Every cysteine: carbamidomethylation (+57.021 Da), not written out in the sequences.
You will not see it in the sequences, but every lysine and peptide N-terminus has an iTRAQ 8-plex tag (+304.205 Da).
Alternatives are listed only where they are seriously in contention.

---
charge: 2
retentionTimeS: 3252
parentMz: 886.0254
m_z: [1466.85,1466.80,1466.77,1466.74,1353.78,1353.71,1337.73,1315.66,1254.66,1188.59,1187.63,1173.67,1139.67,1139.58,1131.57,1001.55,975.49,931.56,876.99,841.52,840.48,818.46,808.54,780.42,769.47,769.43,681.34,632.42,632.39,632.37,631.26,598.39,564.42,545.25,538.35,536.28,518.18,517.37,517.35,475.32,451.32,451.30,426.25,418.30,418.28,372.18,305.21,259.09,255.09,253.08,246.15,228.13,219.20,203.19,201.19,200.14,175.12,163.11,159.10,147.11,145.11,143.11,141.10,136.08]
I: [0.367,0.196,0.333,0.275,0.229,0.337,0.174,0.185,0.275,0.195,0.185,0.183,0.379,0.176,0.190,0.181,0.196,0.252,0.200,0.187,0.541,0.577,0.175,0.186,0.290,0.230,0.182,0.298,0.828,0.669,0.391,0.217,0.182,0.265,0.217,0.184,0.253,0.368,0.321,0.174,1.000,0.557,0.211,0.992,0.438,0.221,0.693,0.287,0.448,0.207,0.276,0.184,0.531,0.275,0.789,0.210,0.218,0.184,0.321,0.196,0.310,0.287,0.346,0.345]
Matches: {"IVDWLAGNFK": "confident, 99%"}
Modifications: only the fixed ones | Chemical formula: C70[13C]14H131N19[15N]2O20 | Precursor mass error: +4.1 ppm
Annotation:
451.32	y1
598.39	y2
840.48	y5
1139.67	y7
1254.66	y8
418.30	b1
517.37	b2
632.39	b3
818.46	b4
931.56	b5
1173.67	b8
305.21	whole tag

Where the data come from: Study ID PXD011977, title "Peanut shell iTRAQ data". Taxon: Arachis hypogaea. Digestion was done with trypsin. Instrument: TripleTOF 5600.